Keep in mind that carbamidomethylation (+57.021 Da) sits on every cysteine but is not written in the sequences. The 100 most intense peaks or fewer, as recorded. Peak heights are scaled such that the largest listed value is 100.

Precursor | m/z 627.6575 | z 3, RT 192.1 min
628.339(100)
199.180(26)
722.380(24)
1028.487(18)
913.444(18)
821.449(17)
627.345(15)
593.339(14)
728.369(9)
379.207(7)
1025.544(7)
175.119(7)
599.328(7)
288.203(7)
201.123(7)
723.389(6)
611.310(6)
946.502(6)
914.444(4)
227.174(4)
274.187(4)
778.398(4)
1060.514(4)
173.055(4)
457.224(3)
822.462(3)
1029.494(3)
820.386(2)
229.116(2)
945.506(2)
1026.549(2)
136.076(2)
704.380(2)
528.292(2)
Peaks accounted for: 175.119 y1, 379.207 y3, 593.339 y5, 722.380 y6, 821.449 y7, 1025.544 y9, 528.292 b5, 599.328 b6, 728.369 b7, 913.444 b9, 457.224 b9++, 1060.514 b10, 704.380 y6-H2O, 201.123 int VE-CO, 229.116 int VE, 723.389 y6 M+1, 914.444 b9 M+1, 1026.549 y9 M+1
Sequence: TRAQAAEQGFVETLFGR (99%)
PTMs: none
Explained intensity: 41%
Protein: DNA polymerase I (polA, Q88RK6)
Stretches of unproven order: T1-A5, T13-L14, F15-G16

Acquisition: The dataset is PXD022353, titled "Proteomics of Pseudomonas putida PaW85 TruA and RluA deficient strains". Species: Pseudomonas putida KT2440. Experimental condition: strain: PaW85 (KT2440 isogenic); material: whole cells; genotype: truA deletion; medium: M9 glucose + casamino acids; time: mid-log phase. Proteins were proteolysed with trypsin. The instrument used was LTQ Orbitrap XL.